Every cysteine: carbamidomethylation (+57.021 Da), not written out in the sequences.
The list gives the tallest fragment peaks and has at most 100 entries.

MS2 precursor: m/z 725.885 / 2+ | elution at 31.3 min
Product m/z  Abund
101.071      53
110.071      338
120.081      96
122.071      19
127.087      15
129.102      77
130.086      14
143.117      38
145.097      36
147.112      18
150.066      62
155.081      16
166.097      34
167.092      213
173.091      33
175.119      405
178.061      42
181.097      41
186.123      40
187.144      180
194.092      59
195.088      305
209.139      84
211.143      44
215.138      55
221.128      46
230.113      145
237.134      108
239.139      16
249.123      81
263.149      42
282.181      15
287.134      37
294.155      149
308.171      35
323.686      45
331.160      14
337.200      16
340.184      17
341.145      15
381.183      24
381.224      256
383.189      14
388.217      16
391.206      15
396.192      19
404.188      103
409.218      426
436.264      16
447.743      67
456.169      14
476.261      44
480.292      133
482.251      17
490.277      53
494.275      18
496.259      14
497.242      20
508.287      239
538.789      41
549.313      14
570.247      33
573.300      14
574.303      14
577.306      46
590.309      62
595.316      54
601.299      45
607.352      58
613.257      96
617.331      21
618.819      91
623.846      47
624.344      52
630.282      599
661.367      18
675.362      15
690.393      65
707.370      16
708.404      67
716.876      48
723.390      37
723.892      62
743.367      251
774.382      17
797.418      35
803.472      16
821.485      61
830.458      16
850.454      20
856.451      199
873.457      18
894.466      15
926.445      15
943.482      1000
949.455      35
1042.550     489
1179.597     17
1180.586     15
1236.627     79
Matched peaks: 943.482 (y8) | 630.282 (y5) | 1042.550 (y9) | 409.218 (b4) | 175.119 (y1) | 110.071 (imm. H) | 195.088 (internal GH) | 381.224 (a4) | 743.367 (y6) | 508.287 (b5) | 167.092 (internal GH-CO) | 856.451 (y7) | 187.144 (a2) | 294.155 (internal GHV) | 480.292 (a5) | 237.134 (internal HV) | 404.188 (y3) | 613.257 (y5-NH3) | 618.819 (y11++) | 209.139 (internal HV-CO) | 1236.627 (y11) | 708.404 (b7) | 690.393 (b7-H2O) | 590.309 (y10++) | 821.485 (b8) | 215.138 (b2) | 595.316 (b6) | 490.277 (b5-H2O) | 716.876 (precursor-H2O++) | 577.306 (b6-H2O) | 211.143 (internal LP) | 308.171 (internal LGH) | 340.184 (internal LPE) | 803.472 (b8-H2O) | 341.145 (internal PEN) | 391.206 (b4-H2O) | 675.362 (y12++) | 456.169 (internal PEND)
Top hit: TLGHVSLLPENDR
Est. probability: 0.99
PTMs: none | Elemental formula: C62H103N19O21 | Monoisotopic mass: 1449.7576 Da | Share of listed intensity explained: 75% | Bond coverage: 10 of 12 | Protein's organism: Homo sapiens | Observed mass: 1449.755 Da

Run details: Species of origin: Homo sapiens. Conditions of this sample: run type: fraction series; strain: HCCLM3; material: cells; health: hepatocellular carcinoma; method: Q Exactive, data-dependent LC-MS/MS. The spectra were recorded with HCD fragmentation.